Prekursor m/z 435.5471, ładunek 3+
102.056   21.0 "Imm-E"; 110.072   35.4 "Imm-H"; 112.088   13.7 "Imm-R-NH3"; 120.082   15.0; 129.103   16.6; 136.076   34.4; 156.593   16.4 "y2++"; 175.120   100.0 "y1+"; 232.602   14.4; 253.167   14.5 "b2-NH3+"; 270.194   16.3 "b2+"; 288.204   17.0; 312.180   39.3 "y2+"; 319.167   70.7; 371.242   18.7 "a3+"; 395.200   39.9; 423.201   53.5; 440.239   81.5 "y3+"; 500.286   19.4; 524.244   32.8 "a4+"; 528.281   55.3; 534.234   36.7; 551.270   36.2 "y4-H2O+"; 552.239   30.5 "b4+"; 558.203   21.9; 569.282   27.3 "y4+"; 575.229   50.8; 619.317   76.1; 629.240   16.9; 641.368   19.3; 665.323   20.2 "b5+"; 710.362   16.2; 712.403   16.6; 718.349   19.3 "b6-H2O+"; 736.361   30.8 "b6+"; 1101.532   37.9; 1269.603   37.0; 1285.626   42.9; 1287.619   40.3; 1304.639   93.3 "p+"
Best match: LREEIAEQHR, carrying an aluminium ion in place of three protons (+23.958 Da) at an undetermined site
Estimated confidence: 90%
Neutral mass: 1303.619 Da

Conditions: The sample originates from Enterobacter cloacae. Conditions of this sample: strain: ATCC 23355; material: cell lysate; extract: streptavidin enrichment of click-labelled proteins. The digestion used trypsin. Analysis was carried out on Q Exactive Plus. Where isotope peaks gave a fragment's charge, it was converted to its singly charged m/z.